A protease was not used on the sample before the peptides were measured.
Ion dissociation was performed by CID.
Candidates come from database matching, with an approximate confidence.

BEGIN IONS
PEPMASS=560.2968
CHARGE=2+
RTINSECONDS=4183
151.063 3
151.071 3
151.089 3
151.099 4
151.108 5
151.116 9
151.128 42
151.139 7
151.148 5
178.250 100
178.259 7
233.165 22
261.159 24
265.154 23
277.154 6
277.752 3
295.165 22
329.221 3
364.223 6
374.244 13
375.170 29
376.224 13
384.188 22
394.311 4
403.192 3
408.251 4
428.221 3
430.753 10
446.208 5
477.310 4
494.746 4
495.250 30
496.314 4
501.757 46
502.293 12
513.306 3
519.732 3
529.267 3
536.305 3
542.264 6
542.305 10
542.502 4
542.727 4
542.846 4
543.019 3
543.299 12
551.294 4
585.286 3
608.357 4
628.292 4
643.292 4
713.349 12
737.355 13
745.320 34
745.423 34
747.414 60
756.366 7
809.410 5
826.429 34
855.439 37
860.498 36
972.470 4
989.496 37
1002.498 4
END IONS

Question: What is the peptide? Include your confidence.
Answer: QVM[+15.9949]PGNIVFV
Estimated confidence: 0.95

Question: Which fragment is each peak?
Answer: 265.154 y2, 364.223 y3, 477.310 y4, 745.423 y7, 375.170 b3, 643.292 b6, 756.366 b7, 855.439 b8, 1002.498 b9, 551.294 precursor-H2O 2+
Probable co-eluting peptide: FLLPHPGLQV [z=2] - 261.159 b2, 374.244 b3, 513.306 y5, 608.357 b5, 747.414 y7, 860.498 y8